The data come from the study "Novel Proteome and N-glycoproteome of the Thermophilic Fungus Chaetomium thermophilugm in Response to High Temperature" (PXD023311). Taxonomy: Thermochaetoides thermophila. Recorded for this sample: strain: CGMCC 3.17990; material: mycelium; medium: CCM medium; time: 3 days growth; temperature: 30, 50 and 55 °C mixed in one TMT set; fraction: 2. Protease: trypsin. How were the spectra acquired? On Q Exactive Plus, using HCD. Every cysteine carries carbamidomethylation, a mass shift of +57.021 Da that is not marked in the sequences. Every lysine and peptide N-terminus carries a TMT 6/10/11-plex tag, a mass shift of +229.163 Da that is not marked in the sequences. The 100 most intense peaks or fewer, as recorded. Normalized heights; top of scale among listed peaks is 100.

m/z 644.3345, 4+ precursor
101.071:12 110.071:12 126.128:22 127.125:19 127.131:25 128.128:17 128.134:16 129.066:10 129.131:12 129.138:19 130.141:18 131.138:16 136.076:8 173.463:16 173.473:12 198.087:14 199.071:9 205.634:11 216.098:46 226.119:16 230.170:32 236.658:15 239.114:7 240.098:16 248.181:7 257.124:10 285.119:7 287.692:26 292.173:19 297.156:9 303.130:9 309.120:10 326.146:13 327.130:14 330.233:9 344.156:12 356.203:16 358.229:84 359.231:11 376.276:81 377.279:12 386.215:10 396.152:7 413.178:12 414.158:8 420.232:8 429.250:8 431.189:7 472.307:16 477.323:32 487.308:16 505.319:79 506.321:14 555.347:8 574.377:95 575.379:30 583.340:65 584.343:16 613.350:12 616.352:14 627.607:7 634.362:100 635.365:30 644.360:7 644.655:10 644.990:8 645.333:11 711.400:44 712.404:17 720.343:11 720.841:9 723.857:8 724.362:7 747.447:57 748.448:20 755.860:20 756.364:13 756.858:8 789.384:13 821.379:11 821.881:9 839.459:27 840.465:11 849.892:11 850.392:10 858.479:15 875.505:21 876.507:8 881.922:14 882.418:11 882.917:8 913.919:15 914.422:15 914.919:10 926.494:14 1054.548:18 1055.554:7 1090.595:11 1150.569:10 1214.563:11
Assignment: QPQQQSQSQSQSQQLEEK
ID confidence: 0.99
Modifications: only the fixed ones; Precursor mass error: +0.1 ppm; Matched intensity: 62%; Backbone bonds with an ion: 12 of 17; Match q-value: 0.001; From protein: cyclin-dependent kinase (CTHT_0071000, G0SFI9); Residues: 52-69
Interpreted peaks:
101.07,immonium Q
126.13,reporter ion
127.13,reporter ion
127.13,reporter ion
128.13,reporter ion
128.13,reporter ion
129.13,reporter ion
129.14,reporter ion
130.14,reporter ion
131.14,reporter ion
198.09,int. QS-H2O
216.10,int. QS
226.12,int. PQ
230.17,whole tag
257.12,int. QQ
285.12,int. SQS-H2O
303.13,int. SQS
326.15,int. QQS-H2O
330.23,a1
344.16,int. QQS
358.23,b1
359.23,b1 isotope
376.28,y1
377.28,y1 isotope
429.25,y5-H2O²⁺
431.19,int. QSQS
487.31,y2-H2O
505.32,y2
506.32,y2 isotope
555.35,a3
583.34,b3
584.34,b3 isotope
616.35,y3-H2O
634.36,y3
635.37,y3 isotope
711.40,b4
712.40,b4 isotope
747.45,y4
748.45,y4 isotope
839.46,b5
840.47,b5 isotope
858.48,y5-NH3
875.51,y5
876.51,y5 isotope
926.49,b6
1054.55,b7
1055.55,b7 isotope
1090.60,y7